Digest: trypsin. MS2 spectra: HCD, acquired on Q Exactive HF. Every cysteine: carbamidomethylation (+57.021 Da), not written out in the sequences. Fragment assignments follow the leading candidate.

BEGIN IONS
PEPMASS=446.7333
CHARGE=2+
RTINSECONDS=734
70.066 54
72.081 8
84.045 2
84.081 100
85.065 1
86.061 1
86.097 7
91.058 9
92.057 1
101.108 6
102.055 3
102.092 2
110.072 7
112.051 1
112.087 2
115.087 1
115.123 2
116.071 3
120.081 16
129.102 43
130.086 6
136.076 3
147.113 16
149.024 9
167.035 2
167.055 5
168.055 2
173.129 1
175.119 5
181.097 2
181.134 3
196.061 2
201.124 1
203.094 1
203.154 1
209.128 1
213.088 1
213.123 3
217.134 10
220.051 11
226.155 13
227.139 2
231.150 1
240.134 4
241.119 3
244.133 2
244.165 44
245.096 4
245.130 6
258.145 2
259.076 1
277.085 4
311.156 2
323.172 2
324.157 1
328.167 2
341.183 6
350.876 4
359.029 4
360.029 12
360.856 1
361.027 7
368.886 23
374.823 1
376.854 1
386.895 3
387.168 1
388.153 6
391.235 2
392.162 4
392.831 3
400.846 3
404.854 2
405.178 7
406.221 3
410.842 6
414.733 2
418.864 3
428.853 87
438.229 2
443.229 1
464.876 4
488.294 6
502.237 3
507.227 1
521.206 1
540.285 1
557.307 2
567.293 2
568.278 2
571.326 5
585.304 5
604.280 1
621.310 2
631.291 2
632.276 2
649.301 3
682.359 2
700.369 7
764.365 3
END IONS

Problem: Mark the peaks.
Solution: imm(K-NH3) 84.081; imm(P) 70.066; y2 244.165; y1-H2O 129.102; imm(F) 120.081; y1 147.113; y2-H2O 226.155; b3 405.178; y6-CH4SO 700.369; a1 101.108; b3-CH4SO 341.183; y1-NH3 130.086; b3-NH3 388.153; y5-CH4SO 571.326; b5-CH4SO 585.304; b2-H2O 240.134; internal-M(+15.99)PF 392.162; y6 764.365; b5 649.301; imm(E) 102.055; b2-NH3 241.119; b4 502.237; imm(E-H2O) 84.045; b6-CH4SO 682.359; y3 391.235; a5 621.310; b5-H2O 631.291; b5-NH3 632.276; b2 258.145; y2-NH3 227.139; parent-CH4SO^2 414.733; b3-H2O 387.168; internal-EM(+15.99)PF 521.206

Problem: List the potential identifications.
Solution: KEM(+15.99)PFPK (confidence 99%)

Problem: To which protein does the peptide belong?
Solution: Beta-casein (CSN2, P02666, Bos taurus), residues 122 to 128.

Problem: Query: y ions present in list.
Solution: y1, y2, y3 and y6.

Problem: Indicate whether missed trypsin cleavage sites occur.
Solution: Cleavage was missed after K1, for a total of 1.